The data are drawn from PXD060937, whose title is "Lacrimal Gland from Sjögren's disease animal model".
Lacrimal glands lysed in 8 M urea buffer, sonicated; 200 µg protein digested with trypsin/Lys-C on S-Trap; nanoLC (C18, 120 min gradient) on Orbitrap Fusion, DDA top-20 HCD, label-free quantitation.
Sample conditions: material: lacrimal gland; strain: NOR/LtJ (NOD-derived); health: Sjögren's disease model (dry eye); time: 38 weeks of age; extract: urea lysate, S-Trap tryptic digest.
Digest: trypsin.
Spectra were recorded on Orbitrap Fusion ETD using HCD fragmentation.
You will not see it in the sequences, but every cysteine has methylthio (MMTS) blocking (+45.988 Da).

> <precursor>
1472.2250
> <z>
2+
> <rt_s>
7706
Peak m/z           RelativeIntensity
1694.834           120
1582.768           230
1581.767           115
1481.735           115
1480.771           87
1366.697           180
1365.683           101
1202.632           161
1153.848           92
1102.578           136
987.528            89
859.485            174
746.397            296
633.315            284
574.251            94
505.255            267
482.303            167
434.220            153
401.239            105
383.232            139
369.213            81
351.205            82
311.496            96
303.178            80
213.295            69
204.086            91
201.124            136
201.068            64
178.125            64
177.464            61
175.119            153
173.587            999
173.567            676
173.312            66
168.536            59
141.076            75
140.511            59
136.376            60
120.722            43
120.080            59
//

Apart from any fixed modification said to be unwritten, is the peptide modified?
No, none.

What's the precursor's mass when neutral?
Using (m/z − 1.00728) × 2, the mass is 2942.435 Da.

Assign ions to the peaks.
175.119 = y1 +R | 303.178 = y2 +Q | 434.220 = y3 +M | 505.255 = y4 +A | 633.315 = y5 +Q | 746.397 = y6 +L | 859.485 = y7 +L | 987.528 = y8 +Q | 1202.632 = y10 +TN | 1365.683 = y11 +Y | 1581.767 = y13 +TD | 1694.834 = y14 +L | 201.124 = b2 +SL | 401.239 = b4 +LS | 383.232 = b4-H2O | 482.303 = b5-H2O | 120.080 = imm. F

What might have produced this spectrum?
#1 SLLSVFEEDAGTLTDYTNQLLQAMQR	firm

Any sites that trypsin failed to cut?
No, none.

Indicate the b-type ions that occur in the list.
b2 and b4.

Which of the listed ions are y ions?
y1, y2, y3, y4, y5, y6, y7, y8, y10, y11, y13 and y14.